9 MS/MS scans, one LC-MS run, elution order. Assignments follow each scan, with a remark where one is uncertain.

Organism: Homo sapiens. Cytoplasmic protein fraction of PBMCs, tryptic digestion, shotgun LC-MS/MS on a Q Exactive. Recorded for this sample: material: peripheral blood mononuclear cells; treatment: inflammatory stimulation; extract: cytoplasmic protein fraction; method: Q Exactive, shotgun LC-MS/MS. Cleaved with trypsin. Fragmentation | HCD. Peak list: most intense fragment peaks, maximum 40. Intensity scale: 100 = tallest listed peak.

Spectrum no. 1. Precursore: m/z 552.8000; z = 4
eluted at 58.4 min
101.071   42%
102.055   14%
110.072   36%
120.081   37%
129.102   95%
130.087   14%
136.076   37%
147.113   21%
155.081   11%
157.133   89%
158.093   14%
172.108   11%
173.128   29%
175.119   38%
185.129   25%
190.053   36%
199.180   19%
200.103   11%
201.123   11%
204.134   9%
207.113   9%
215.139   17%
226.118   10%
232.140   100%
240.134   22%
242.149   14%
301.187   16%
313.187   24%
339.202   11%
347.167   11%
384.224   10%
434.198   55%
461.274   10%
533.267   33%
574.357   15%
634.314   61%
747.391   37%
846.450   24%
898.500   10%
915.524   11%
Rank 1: ALQALQQEHKAEIITVSDGR picked at isotope +1, 0.90
Marked peaks: 175.119 is y1, 232.140 is y2, 347.167 is y3, 434.198 is y4, 533.267 is y5, 634.314 is y6, 185.129 is b2, 313.187 is b3, 384.224 is b4, 158.093 is y1-NH3, 157.133 is a2, 172.108 is int. QA-CO, 173.128 is int. TV-CO, 200.103 is int. QA, 201.123 is int. TV, 215.139 is int. IT, 242.149 is int. LQ, 101.071 is Imm-Q, 102.055 is Imm-E, 110.072 is Imm-H

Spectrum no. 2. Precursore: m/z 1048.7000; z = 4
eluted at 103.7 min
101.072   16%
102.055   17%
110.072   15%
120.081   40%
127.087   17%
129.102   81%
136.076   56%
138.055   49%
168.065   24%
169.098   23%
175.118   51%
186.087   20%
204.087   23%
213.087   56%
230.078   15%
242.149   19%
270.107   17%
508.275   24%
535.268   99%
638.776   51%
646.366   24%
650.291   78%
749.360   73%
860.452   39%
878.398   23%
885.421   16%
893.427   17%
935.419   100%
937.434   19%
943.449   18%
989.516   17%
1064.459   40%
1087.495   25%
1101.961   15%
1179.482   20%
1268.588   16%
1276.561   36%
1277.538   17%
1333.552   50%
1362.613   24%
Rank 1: FRKVDVDEYDEN(+0.98)KFVDEEDGGDGQAGPDEGEVDSC(+57.02)LR, 0.60; alternatively FRKVDVDEYDENKFVDEEDGGDGQ(+0.98)AGPDEGEVDSC(+57.02)LR, 0.20; alternatively FRKVDVDEYDENKFVDEEDGGDGQAGPDEGEVDSC(+57.02)LR picked at isotope +1, 0.05
Marked peaks, assuming the first: 175.118 is y1, 535.268 is y4, 650.291 is y5, 749.360 is y6, 878.398 is y7, 935.419 is y8, 1064.459 is y9, 1179.482 is y10, 1276.561 is y11, 638.776 is y11 2+, 1333.552 is y12, 646.366 is b5, 860.452 is b7, 989.516 is b8, 943.449 is b15 2+, 885.421 is b14-NH3 2+, 186.087 is int. GQ, 213.087 is int. PD, 230.078 is int. DGG, 270.107 is int. GPD, 101.072 is Imm-Q, 102.055 is Imm-E, 120.081 is Imm-F, 136.076 is Imm-Y

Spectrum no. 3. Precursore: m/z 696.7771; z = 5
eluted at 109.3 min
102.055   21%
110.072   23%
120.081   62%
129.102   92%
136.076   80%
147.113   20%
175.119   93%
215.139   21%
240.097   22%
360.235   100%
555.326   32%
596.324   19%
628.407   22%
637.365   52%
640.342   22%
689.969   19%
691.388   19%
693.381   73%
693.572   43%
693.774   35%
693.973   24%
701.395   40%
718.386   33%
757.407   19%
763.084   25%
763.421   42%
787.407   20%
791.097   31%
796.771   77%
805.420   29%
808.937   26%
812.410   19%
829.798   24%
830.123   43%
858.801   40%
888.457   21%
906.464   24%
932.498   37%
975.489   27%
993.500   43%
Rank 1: (+42.01)-SGLRVYSTSVTGSREIKSQQSEVTRILDGKR, 0.90
Marked peaks: 175.119 is y1, 360.235 is y3, 637.365 is y11 2+, 701.395 is y12 2+, 808.937 is y14 2+, 763.084 is y20 3+, 796.771 is y21 3+, 829.798 is y22 3+, 858.801 is y23 3+, 555.326 is b5, 718.386 is b6, 805.420 is b7, 906.464 is b8, 993.500 is b9, 932.498 is b17 2+, 787.407 is b7-H2O, 888.457 is b8-H2O, 975.489 is b9-H2O, 102.055 is a1, 136.076 is Imm-Y, 763.421 is y20 3+ iso1

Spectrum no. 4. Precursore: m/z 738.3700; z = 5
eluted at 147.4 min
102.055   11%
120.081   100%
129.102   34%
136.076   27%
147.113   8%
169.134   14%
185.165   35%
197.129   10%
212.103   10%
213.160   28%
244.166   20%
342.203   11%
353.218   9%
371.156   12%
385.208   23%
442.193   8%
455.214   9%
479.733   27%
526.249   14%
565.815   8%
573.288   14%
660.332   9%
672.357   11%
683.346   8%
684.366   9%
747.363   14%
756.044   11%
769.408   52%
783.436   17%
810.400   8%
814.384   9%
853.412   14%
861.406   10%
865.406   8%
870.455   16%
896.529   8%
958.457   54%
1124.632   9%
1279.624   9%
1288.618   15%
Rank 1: TGVKVDKATFM(+15.99)VGSYGPRPEEYEFLTPVEEAPK, 0.90
Marked peaks: 147.113 is y1, 244.166 is y2, 573.288 is y5, 672.357 is y6, 769.408 is y7, 385.208 is y7 2+, 870.455 is y8, 756.044 is b21 3+, 810.400 is b22 3+, 1279.624 is b23 2+, 853.412 is b23 3+, 129.102 is y1-H2O, 169.134 is int. PV-CO, 197.129 is int. PV, 455.214 is int. PVEE, 526.249 is int. PVEEA, 102.055 is Imm-E, 120.081 is Imm-F, 136.076 is Imm-Y

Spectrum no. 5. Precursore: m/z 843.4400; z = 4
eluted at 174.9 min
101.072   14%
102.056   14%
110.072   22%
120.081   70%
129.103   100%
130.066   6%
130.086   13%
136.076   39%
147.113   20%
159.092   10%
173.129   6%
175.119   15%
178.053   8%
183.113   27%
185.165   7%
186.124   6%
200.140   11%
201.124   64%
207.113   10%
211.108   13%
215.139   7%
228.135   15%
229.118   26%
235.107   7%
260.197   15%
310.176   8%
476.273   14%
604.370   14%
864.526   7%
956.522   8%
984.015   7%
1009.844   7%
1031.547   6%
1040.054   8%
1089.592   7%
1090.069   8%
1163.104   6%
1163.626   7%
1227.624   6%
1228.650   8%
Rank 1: EVVQN(+0.98)FAKEFVISDRKELEEDFIKSELK, 0.45; alternatively EVVQ(+0.98)NFAKEFVISDRKELEEDFIKSELK, 0.35; alternatively EVVQNFAKEFVISDRKELEEDFIKSELK picked at isotope +1, 0.10
Marked peaks, assuming the first: 147.113 is y1, 260.197 is y2, 476.273 is y4, 604.370 is y5, 864.526 is y7, 1040.054 is y17 2+, 1089.592 is y18 2+, 229.118 is b2, 129.103 is y1-H2O, 130.086 is y1-NH3, 1031.547 is y17-NH3 2+, 211.108 is b2-H2O, 310.176 is b3-H2O, 102.056 is a1, 201.124 is a2, 200.140 is int. AK, 228.135 is int. VQ, 101.072 is Imm-Q, 120.081 is Imm-F

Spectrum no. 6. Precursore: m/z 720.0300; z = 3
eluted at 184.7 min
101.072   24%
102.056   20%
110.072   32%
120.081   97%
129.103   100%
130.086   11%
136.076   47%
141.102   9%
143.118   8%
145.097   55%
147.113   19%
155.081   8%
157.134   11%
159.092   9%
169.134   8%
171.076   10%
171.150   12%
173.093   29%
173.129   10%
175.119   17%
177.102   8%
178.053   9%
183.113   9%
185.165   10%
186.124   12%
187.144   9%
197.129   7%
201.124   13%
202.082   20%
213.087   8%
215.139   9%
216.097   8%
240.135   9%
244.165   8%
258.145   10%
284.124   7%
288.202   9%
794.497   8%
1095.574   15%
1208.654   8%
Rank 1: TASNVEEAFINTAKEIYEK picked at isotope +1, 0.60; alternatively other, 0.40
Marked peaks: 147.113 is y1, 1095.574 is y9, 1208.654 is y10, 173.093 is b2, 129.103 is y1-H2O, 130.086 is y1-NH3, 258.145 is y2-H2O, 155.081 is b2-H2O, 145.097 is a2, 202.082 is int. SN, 216.097 is int. NT, 102.056 is Imm-E, 120.081 is Imm-F, 136.076 is Imm-Y

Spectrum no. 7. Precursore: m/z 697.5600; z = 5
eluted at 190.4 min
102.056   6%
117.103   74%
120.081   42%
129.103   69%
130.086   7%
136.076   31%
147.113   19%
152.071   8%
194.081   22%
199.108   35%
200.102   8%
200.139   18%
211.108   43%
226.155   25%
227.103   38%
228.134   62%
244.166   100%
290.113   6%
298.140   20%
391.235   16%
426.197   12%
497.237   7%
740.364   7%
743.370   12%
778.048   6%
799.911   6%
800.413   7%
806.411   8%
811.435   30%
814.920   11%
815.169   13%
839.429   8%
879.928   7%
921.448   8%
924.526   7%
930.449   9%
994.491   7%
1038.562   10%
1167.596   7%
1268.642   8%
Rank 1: VQPEAQAKVDVFREDLC(+57.02)TKTENLLGSYFPK picked at isotope +1, 0.90
Marked peaks: 147.113 is y1, 244.166 is y2, 391.235 is y3, 811.435 is y7, 924.526 is y8, 1038.562 is y9, 1167.596 is y10, 1268.642 is y11, 806.411 is y20 3+, 228.134 is b2, 129.103 is y1-H2O, 130.086 is y1-NH3, 226.155 is y2-H2O, 211.108 is b2-NH3, 200.139 is a2, 199.108 is int. PE-CO, 200.102 is int. AQ, 227.103 is int. PE, 298.140 is int. PEA, 426.197 is int. QPEA, 497.237 is int. PEAQA, 102.056 is Imm-E, 120.081 is Imm-F, 136.076 is Imm-Y

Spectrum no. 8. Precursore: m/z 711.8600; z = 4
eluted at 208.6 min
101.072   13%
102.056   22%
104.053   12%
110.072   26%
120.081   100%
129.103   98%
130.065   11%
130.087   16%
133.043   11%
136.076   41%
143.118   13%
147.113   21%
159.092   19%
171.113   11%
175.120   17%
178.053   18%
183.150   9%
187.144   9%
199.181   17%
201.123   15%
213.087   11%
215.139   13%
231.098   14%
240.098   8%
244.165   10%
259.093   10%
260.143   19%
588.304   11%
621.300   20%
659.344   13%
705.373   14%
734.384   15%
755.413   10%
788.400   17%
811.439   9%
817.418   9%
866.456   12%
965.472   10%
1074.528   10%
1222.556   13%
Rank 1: FRSETITEEELVGLMNKFVEDTKK picked at isotope +1, 0.50; alternatively FRSETITEEELVGLMN(+0.98)KFVEDTKK, 0.40
A deamidated peptide is hard to tell from a heavier isotope of the unmodified one.
Marked peaks, assuming the first: 147.113 is y1, 866.456 is y7, 705.373 is y12 2+, 811.439 is y14 2+, 621.300 is b5, 734.384 is b6, 1222.556 is b10, 129.103 is y1-H2O, 130.087 is y1-NH3, 817.418 is b7-H2O, 102.056 is Imm-E, 104.053 is Imm-M, 120.081 is Imm-F

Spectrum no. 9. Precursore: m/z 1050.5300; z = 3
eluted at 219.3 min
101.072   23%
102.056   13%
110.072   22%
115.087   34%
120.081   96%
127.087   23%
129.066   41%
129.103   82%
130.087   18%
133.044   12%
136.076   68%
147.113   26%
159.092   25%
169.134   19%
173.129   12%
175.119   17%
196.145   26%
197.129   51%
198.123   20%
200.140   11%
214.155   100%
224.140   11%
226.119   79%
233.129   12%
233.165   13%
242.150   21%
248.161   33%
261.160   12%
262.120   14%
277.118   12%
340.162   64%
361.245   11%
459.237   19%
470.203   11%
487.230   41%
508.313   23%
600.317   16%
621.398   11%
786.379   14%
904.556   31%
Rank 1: QIPQNFIADYFETSSQC(+57.02)SKPSVIFLTK picked at isotope +1, 0.90
Marked peaks: 147.113 is y1, 248.161 is y2, 361.245 is y3, 508.313 is y4, 621.398 is y5, 904.556 is y8, 242.150 is b2, 129.103 is y1-H2O, 130.087 is y1-NH3, 224.140 is b2-H2O, 101.072 is a1, 214.155 is a2, 340.162 is int. PQN, 487.230 is int. PQNF, 600.317 is int. PQNFI, 102.056 is Imm-E, 120.081 is Imm-F, 133.044 is Imm-C(cam), 136.076 is Imm-Y